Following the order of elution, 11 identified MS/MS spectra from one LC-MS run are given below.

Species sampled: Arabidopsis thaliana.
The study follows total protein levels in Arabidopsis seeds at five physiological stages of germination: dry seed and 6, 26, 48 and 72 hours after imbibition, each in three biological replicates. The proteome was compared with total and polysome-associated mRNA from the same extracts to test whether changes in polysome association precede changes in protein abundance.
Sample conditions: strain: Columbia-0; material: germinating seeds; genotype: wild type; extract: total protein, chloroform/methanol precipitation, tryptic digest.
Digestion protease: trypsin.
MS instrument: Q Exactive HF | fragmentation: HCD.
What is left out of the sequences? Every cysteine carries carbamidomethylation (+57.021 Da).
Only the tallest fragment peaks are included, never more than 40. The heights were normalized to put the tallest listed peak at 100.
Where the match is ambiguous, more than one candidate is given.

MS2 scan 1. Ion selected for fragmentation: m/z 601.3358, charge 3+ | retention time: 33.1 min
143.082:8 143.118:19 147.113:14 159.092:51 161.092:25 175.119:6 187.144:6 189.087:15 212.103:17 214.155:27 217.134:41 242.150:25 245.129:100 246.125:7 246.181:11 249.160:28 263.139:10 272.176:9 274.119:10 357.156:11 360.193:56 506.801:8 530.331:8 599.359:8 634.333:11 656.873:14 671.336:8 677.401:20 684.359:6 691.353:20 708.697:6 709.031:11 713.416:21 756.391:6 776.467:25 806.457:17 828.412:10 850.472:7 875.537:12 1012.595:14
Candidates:
#1 TSWLDGKHVVFGQVVK isolated at M+2 (prob. 99%)
PTMs: none
Peak identities:
* 147.113 = y1+
* 159.092 = imm W
* 161.092 = a2+
* 189.087 = b2+
* 246.181 = y2+
* 357.156 = b3-H2O+
* 506.801 = y9++
* 530.331 = y5+
* 599.359 = y11++
* 656.873 = y12++
* 677.401 = y6+
* 713.416 = y13++
* 776.467 = y7+
* 806.457 = y14++
* 875.537 = y8+
* 1012.595 = y9+

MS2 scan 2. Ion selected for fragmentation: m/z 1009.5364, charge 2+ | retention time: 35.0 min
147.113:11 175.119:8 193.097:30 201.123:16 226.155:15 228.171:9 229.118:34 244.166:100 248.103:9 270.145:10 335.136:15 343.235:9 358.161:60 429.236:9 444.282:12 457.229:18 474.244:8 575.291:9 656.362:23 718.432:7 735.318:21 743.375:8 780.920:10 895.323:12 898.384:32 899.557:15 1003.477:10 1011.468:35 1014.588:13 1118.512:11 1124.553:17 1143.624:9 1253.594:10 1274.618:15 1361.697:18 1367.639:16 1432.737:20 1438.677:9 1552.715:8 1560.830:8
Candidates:
#1 VEEVKASMEN[+0.9840]GVLSVTVPK isolated at M+1 (prob. 90%)
PTMs: deamidation on N10
Peak identities:
* 147.113 = y1+
* 201.123 = a2+
* 226.155 = y2-H2O+
* 228.171 = int VK
* 229.118 = b2+
* 244.166 = y2+
* 343.235 = y3+
* 358.161 = b3+
* 429.236 = a4+
* 444.282 = y4+
* 457.229 = b4+
* 656.362 = b6+
* 780.920 = y15++
* 899.557 = y9+
* 1003.477 = b9+
* 1014.588 = y10+
* 1118.512 = b10+
* 1143.624 = y11+
* 1361.697 = y13+
* 1432.737 = y14+
* 1560.830 = y15+

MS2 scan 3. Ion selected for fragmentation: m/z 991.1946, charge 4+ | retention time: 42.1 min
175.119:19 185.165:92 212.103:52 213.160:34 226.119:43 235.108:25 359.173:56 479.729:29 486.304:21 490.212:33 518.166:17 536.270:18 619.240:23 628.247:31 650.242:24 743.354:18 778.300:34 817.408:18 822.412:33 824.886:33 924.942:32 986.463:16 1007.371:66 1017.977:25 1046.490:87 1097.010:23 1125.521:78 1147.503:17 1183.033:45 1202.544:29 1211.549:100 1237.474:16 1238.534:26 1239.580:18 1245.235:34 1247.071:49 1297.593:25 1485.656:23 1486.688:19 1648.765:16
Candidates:
#1 VIPNFMCQGGDFTAGN[+0.9840]GTGGESIYGSKFEDENFERK isolated at M+2 (prob. 90%)
PTMs: deamidation on N16
Peak identities:
* 185.165 = a2+
* 212.103 = int PN
* 213.160 = b2+
* 359.173 = int PNF
* 490.212 = int PNFM
* 650.242 = int PNFMC
* 743.354 = y12++
* 778.300 = int PNFMCQ
* 822.412 = y6+
* 824.886 = y13++
* 924.942 = y15++
* 1017.977 = y17++
* 1046.490 = y18++
* 1097.010 = y19++
* 1125.521 = y20++
* 1183.033 = y21++
* 1202.544 = y22-H2O++
* 1211.549 = y22++
* 1247.071 = y23++
* 1297.593 = y24++
* 1485.656 = y28++
* 1648.765 = y13+

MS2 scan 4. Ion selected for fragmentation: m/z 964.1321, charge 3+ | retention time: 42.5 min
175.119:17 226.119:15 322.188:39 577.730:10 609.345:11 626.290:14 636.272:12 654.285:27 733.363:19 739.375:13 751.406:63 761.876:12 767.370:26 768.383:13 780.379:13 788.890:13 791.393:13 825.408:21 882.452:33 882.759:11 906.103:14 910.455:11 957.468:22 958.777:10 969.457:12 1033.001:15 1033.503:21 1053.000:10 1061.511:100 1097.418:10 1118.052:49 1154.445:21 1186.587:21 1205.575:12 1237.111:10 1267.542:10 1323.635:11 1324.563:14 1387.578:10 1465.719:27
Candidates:
#1 ATAGDTHLGGEDFDNRLVNHFVAEFR isolated at M+2 (prob. 90%)
PTMs: none
Peak identities:
* 175.119 = y1+
* 226.119 = y3++
* 322.188 = y2+
* 626.290 = a7+
* 636.272 = b7-H2O+
* 654.285 = b7+
* 739.375 = a8+
* 751.406 = y12++
* 767.370 = b8+
* 882.452 = y14++
* 906.103 = y24+++
* 957.468 = precursor-H2O+++
* 1033.001 = y17++
* 1033.503 = y17++ 13C
* 1053.000 = y18-NH3++
* 1061.511 = y18++
* 1118.052 = y19++
* 1186.587 = y20++
* 1237.111 = y21++
* 1387.578 = b14+

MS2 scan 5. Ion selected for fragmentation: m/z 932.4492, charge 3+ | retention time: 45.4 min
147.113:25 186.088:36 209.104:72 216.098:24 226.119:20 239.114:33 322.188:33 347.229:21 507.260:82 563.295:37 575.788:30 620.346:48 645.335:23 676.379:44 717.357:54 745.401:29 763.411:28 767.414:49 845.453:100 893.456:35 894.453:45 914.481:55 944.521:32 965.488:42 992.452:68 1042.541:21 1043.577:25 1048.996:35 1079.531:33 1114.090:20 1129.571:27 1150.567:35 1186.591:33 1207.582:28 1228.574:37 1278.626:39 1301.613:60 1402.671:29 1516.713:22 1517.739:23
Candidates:
#1 HTGPGILSMANAGANTN[+0.9840]GSQFFICTVK isolated at M+1 (prob. 90%)
PTMs: deamidation on N17
Peak identities:
* 147.113 = y1+
* 186.088 = int AN
* 216.098 = int NT
* 239.114 = b2+
* 347.229 = y3+
* 507.260 = y4+
* 563.295 = b6+
* 575.788 = b12++
* 620.346 = y5+
* 676.379 = b7+
* 745.401 = b8-H2O+
* 763.411 = b8+
* 767.414 = y6+
* 894.453 = b9+
* 914.481 = y7+
* 965.488 = b10+
* 1042.541 = y8+
* 1079.531 = b11+
* 1129.571 = y9+
* 1150.567 = b12+
* 1186.591 = y10+
* 1207.582 = b13+
* 1278.626 = b14+
* 1301.613 = y11+
* 1402.671 = y12+
* 1516.713 = y13+

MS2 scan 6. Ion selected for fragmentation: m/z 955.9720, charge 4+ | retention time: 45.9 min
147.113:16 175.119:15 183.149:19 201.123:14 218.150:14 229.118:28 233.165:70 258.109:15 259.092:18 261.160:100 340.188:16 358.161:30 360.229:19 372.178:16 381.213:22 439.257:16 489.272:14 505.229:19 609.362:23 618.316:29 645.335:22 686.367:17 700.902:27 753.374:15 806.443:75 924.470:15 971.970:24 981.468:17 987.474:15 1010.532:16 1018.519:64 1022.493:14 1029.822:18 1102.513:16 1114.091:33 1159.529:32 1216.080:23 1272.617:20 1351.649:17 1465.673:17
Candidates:
#1 IFVEELGAQESALLNCTPKEDFGGGHPDPNLTYAK isolated at M+3 (prob. 98%)
PTMs: only the fixed ones
Peak identities:
* 147.113 = y1+
* 201.123 = y2-NH3+
* 218.150 = y2+
* 229.118 = int VE
* 233.165 = a2+
* 258.109 = int QE
* 259.092 = int EE
* 261.160 = b2+
* 358.161 = int VEE
* 360.229 = b3+
* 372.178 = int EEL
* 381.213 = y3+
* 489.272 = b4+
* 505.229 = int FVEE
* 618.316 = b5+
* 806.443 = y7+
* 971.970 = y18++
* 1018.519 = y9+
* 1022.493 = y19++
* 1029.822 = y29+++
* 1102.513 = y20++
* 1159.529 = y21++
* 1216.080 = y22++
* 1272.617 = y23++
* 1351.649 = y25++

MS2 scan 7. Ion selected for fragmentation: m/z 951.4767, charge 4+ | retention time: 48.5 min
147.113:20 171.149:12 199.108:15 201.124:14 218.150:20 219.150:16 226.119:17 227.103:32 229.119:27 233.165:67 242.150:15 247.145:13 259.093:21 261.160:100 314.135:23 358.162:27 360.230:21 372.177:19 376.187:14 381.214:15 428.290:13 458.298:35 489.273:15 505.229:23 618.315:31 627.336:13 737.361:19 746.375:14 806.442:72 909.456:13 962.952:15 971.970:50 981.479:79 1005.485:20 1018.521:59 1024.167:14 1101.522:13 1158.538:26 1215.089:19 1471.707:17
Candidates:
#1 IFVEELGAPESSLLNCVPKEDFGGGHPDPNLTYAK isolated at M+2 (prob. 90%)
PTMs: only the fixed ones
Peak identities:
* 147.113 = y1+
* 199.108 = int PE-CO
* 201.124 = y2-NH3+
* 218.150 = y2+
* 219.150 = int FV-CO
* 226.119 = int GAP
* 227.103 = int PE
* 229.119 = int VE
* 233.165 = a2+
* 242.150 = int LGA
* 247.145 = int FV
* 259.093 = int EE
* 261.160 = b2+
* 314.135 = int PES
* 358.162 = int VEE
* 360.230 = b3+
* 372.177 = int EEL
* 376.187 = int FVE
* 381.214 = y3+
* 489.273 = b4+
* 505.229 = int FVEE
* 618.315 = b5+
* 627.336 = int PESSLL
* 737.361 = y14++
* 806.442 = y7+
* 971.970 = y18++
* 981.479 = y27+++
* 1018.521 = y9+
* 1024.167 = y29+++
* 1101.522 = y20++
* 1158.538 = y21++
* 1215.089 = y22++
* 1471.707 = y27++

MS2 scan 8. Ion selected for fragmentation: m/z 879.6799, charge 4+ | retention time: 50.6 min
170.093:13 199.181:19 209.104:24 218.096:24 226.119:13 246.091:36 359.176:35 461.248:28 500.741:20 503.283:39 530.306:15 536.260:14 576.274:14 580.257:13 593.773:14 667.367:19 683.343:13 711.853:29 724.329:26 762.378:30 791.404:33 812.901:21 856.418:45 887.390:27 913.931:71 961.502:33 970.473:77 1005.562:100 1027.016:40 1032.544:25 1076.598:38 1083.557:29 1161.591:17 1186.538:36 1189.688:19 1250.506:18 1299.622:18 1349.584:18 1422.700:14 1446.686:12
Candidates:
#1 NMITGTSQADCAVLIIDSTTGGFEAGISKDGQTR isolated at M+1 (prob. 99%)
PTMs: only the fixed ones
Peak identities:
* 218.096 = a2+
* 246.091 = b2+
* 359.176 = b3+
* 461.248 = y4+
* 576.274 = y5+
* 683.343 = y13++
* 711.853 = y14++
* 762.378 = y15++
* 791.404 = y7+
* 812.901 = y16++
* 856.418 = y17++
* 887.390 = b9-NH3+
* 913.931 = y18++
* 961.502 = y9+
* 970.473 = y19++
* 1027.016 = y20++
* 1032.544 = y10+
* 1083.557 = y21++
* 1161.591 = y11+
* 1250.506 = b12+
* 1349.584 = b13+
* 1422.700 = y14+

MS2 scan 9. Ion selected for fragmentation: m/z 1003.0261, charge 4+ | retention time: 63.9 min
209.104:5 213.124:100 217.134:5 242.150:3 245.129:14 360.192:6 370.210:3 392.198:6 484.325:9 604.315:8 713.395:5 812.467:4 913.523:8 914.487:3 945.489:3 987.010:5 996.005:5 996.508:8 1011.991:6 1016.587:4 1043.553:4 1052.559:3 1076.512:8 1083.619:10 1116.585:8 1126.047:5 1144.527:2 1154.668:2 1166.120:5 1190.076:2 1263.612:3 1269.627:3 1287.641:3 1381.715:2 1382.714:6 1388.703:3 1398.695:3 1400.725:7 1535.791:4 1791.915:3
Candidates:
#1 VGHDNLIGEIIRLEGDSATIQVYEETAGLTVNDPVLR isolated at M+2 (prob. 90%)
PTMs: none
Peak identities:
* 242.150 = int AGL
* 484.325 = y4+
* 713.395 = y6+
* 812.467 = y7+
* 913.523 = y8+
* 945.489 = b18++
* 987.010 = b19-H2O++
* 996.005 = b19++
* 996.508 = b19++ 13C
* 1043.553 = b20-H2O++
* 1052.559 = b20++
* 1083.619 = y10+
* 1116.585 = b21++
* 1154.668 = y11+
* 1166.120 = b22++

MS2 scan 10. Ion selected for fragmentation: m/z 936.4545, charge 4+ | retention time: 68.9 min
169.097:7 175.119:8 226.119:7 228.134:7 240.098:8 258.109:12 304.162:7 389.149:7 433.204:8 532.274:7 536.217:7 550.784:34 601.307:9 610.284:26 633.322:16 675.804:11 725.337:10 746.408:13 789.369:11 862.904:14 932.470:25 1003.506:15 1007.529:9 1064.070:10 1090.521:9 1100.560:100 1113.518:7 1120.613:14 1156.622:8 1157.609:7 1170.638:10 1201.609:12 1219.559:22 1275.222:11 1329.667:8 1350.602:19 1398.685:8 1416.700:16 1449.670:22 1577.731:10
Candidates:
#1 LAEQAERYEEMVQFMEQLVSGATPAGELTVEER isolated at M+2 (prob. 99%)
PTMs: none
Peak identities:
* 169.097 = int PA
* 175.119 = y1+
* 226.119 = int PAG
* 228.134 = int VQ
* 240.098 = int EQ-H2O
* 258.109 = int EQ
* 304.162 = y2+
* 389.149 = int MEQ
* 433.204 = y3+
* 532.274 = y4+
* 536.217 = int QFME
* 550.784 = y10++
* 601.307 = y11++
* 610.284 = b10++
* 633.322 = y5+
* 675.804 = b11++
* 725.337 = b12++
* 746.408 = y6+
* 789.369 = b13++
* 862.904 = b14++
* 932.470 = y8+
* 1003.506 = y9+
* 1090.521 = b9+
* 1100.560 = y10+
* 1113.518 = b18++
* 1201.609 = y11+
* 1219.559 = b10+
* 1329.667 = y13+
* 1350.602 = b11+
* 1398.685 = y14-H2O+
* 1416.700 = y14+
* 1449.670 = b12+
* 1577.731 = b13+

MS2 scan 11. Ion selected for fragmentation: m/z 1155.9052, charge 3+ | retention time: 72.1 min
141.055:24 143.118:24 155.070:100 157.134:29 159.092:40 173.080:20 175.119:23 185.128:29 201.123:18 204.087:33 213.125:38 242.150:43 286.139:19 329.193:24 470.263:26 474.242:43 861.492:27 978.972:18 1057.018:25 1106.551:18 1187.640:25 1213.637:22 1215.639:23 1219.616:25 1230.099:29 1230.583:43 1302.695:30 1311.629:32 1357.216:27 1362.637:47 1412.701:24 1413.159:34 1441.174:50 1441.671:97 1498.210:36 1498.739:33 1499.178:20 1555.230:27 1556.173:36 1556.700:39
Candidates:
#1 AIGIDLGTTYSCVGVWMNDRVEIIPNDQGNR isolated at M+2 (prob. 90%)
PTMs: only the fixed ones
Peak identities:
* 157.134 = a2+
* 159.092 = imm W
* 175.119 = y1+
* 185.128 = b2+
* 242.150 = b3+
* 286.139 = int GID
* 470.263 = b5+
* 474.242 = y4+
* 978.972 = y16++
* 1057.018 = y18++
* 1106.551 = y19++
* 1441.174 = y25++
* 1441.671 = y25++ 13C
* 1555.230 = y27++